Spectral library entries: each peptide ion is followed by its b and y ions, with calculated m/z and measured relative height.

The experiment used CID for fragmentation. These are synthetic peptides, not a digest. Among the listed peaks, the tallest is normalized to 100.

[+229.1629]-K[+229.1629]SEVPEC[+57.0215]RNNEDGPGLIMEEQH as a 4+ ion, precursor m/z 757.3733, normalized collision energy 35
402.255 [11] b3++;
413.178 [1] y3;
451.789 [7] b4++;
482.271 [1] b8+++;
500.316 [2] b5++;
542.221 [2] y4;
558.300 [2] b10+++;
564.837 [14] b6++;
601.314 [7] b11+++;
633.609 [2] y16+++;
639.656 [100] b12+++;
644.852 [1] b7++;
658.663 [6] b13+++;
673.261 [7] y5;
674.460 [2] b2;
691.014 [3] b14+++;
710.021 [30] b15+++;
722.903 [1] b8++;
741.997 [8] y19+++;
747.716 [20] b16+++;
779.924 [5] b9++;
785.411 [34] b17+++;
786.345 [12] y6;
803.503 [2] b3;
829.091 [7] b18+++;
836.946 [2] b10++;
872.105 [23] b19+++;
899.429 [2] y7;
901.467 [3] b11++;
902.571 [4] b4;
915.119 [41] b20+++;
949.910 [9] y16++;
956.451 [3] y8;
957.805 [45] b21+++;
958.980 [33] b12++;
987.491 [6] b13++;
1053.503 [2] y9;
1062.957 [4] y18++;
1064.528 [7] b15++;
1110.525 [15] y10;
1112.491 [6] y19++;
1121.070 [20] b16++;
1177.612 [16] b17++;
1225.552 [1] y11;
1243.133 [4] b18++;
1307.654 [1] b19++;
1372.175 [3] b20++

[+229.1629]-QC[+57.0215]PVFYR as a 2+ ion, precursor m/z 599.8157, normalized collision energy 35
175.119 [11] y1;
338.182 [8] y2;
358.229 [40] b1;
485.251 [12] y3;
518.259 [62] b2;
584.319 [5] y4;
615.312 [5] b3;
681.372 [55] y5;
714.381 [94] b4;
841.403 [74] y6;
861.449 [100] b5;
1024.512 [48] b6

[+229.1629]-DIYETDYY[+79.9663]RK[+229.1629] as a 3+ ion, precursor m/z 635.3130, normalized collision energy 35
345.197 [8] b1;
376.276 [8] y1;
458.281 [6] b2;
469.739 [100] y4++;
527.252 [4] y5++;
577.776 [40] y6++;
621.345 [11] b3;
723.829 [6] y8++;
750.387 [23] b4;
764.832 [6] b9++;
780.371 [16] y9++;
851.435 [3] b5;
966.462 [43] b6;
1129.525 [1] b7

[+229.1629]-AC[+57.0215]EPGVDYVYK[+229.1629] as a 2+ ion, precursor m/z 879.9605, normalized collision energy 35
301.207 [9] b1;
376.276 [16] y1;
461.238 [12] b2;
539.339 [32] y2;
585.324 [3] y8++;
590.281 [59] b3;
638.407 [10] y3;
687.333 [7] b4;
729.860 [2] y10++;
744.355 [6] b5;
801.471 [89] y4;
843.423 [15] b6;
916.498 [19] y5;
958.450 [82] b7;
1015.566 [4] y6;
1072.588 [5] y7;
1121.513 [16] b8;
1169.640 [100] y8;
1220.582 [21] b9;
1298.683 [7] y9;
1383.645 [19] b10;
1458.714 [12] y10

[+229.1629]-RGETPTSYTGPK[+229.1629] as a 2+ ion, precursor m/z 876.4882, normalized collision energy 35
376.276 [32] y1;
386.271 [39] b1;
443.293 [13] b2;
473.328 [71] y2;
530.350 [84] y3;
572.335 [71] b3;
590.824 [6] y9++;
611.817 [3] b9++;
631.398 [74] y4;
640.328 [10] b10++;
655.346 [26] y10++;
673.383 [16] b4;
688.854 [13] b11++;
794.461 [35] y5;
881.493 [19] y6;
958.516 [13] b7;
982.541 [10] y7;
1079.593 [100] y8;
1121.579 [29] b8;
1180.641 [81] y9;
1222.627 [32] b9;
1279.648 [42] b10;
1309.684 [6] y10;
1366.705 [55] y11;
1376.701 [10] b11

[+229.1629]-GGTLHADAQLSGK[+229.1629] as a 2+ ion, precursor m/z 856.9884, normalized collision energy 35
344.213 [3] b2;
376.276 [7] y1;
416.758 [6] y6++;
433.297 [14] y2;
445.261 [16] b3;
520.329 [22] y3;
540.785 [5] b9++;
558.345 [23] b4;
578.320 [3] y9++;
633.413 [20] y4;
695.404 [31] b5;
713.896 [4] y12++;
761.472 [10] y5;
766.441 [18] b6;
832.509 [100] y6;
881.468 [84] b7;
947.536 [32] y7;
952.505 [11] b8;
1018.573 [35] y8;
1080.564 [17] b9;
1155.632 [31] y9;
1193.648 [14] b10;
1268.716 [6] y10;
1280.680 [4] b11;
1337.701 [2] b12;
1369.764 [2] y11;
1426.785 [2] y12

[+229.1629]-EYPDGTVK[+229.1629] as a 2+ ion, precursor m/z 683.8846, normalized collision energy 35
359.213 [39] b1;
374.724 [1] y5++;
376.276 [22] y1;
423.250 [2] y6++;
475.344 [8] y2;
504.782 [6] y7++;
522.276 [52] b2;
576.392 [4] y3;
619.329 [4] b3;
633.413 [100] y4;
734.356 [84] b4;
748.440 [6] y5;
791.377 [3] b5;
845.493 [70] y6;
892.425 [6] b6;
991.493 [10] b7;
1008.556 [23] y7

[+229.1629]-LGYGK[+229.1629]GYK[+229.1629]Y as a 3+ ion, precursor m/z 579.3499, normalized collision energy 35
182.081 [2] y1;
343.254 [12] b1;
400.276 [6] b2;
489.313 [16] b5++;
517.824 [5] b6++;
539.339 [6] y2;
558.845 [4] y5++;
563.339 [8] b3;
587.355 [15] y6++;
599.355 [6] b7++;
620.361 [5] b4;
668.887 [14] y7++;
697.398 [100] y8++;
702.402 [4] y3;
759.424 [9] y4;
777.984 [16] b8++

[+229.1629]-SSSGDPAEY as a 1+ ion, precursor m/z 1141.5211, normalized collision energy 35
404.234 [1] b2;
491.266 [2] b3;
548.288 [2] b4;
663.315 [100] b5;
831.405 [5] b7;
960.447 [18] b8

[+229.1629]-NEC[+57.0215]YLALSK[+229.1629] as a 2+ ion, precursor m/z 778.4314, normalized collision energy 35
344.213 [24] b1;
376.276 [34] y1;
462.292 [5] y6++;
463.308 [71] y2;
473.256 [44] b2;
542.307 [9] y7++;
576.392 [63] y3;
633.286 [43] b3;
647.429 [87] y4;
760.513 [67] y5;
796.350 [59] b4;
909.434 [90] b5;
923.576 [47] y6;
980.471 [100] b6;
1083.607 [65] y7;
1093.555 [70] b7;
1180.587 [27] b8;
1212.650 [27] y8

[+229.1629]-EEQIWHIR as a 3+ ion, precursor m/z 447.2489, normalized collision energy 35
175.119 [6] y1;
213.135 [10] y3++;
288.203 [20] y2;
306.174 [37] y4++;
359.213 [4] b1;
362.716 [8] y5++;
425.262 [86] y3;
426.746 [28] y6++;
488.255 [18] b2;
491.267 [2] y7++;
526.772 [25] b6++;
583.314 [6] b7++;
611.341 [100] y4;
616.314 [78] b3;
724.425 [12] y5;
729.398 [58] b4;
915.477 [7] b5